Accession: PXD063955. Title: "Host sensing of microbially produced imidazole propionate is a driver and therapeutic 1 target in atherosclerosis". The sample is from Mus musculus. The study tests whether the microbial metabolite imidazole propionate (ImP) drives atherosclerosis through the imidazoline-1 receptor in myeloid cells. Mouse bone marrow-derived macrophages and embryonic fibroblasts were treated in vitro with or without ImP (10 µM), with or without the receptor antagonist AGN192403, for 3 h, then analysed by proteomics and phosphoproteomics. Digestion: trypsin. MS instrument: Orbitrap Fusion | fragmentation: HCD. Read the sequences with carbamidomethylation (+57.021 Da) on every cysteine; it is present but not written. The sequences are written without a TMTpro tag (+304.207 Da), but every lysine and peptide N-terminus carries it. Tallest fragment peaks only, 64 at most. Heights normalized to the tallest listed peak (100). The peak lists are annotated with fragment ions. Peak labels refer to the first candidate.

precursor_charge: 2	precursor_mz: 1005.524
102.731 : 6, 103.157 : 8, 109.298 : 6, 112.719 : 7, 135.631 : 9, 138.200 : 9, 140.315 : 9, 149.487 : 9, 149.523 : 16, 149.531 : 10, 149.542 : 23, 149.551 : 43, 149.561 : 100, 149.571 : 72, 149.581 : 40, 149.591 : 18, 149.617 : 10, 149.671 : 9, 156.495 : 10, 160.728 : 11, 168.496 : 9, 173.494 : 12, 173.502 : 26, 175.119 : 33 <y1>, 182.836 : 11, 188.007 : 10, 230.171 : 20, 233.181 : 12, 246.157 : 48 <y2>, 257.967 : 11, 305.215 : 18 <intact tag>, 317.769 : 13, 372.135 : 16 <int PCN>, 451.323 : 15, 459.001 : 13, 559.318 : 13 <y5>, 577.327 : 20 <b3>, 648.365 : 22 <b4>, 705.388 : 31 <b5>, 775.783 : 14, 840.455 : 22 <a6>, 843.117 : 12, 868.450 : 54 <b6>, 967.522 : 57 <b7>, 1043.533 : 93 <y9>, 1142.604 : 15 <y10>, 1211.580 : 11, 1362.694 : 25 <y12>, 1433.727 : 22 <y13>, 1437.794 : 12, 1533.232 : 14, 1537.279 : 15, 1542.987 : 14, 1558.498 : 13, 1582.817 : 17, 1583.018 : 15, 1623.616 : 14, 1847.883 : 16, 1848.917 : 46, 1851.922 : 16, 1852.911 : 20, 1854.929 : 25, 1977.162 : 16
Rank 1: SGQAGYVPCNILAEAR
Match confidence: 99%
Mods: only the fixed ones
Elemental formula: C80[13C]7H141N23[15N]2O27S
Source protein: Epidermal growth factor receptor kinase substrate 8-like protein 2 (Eps8l2, Q99K30)
Organism: Mus musculus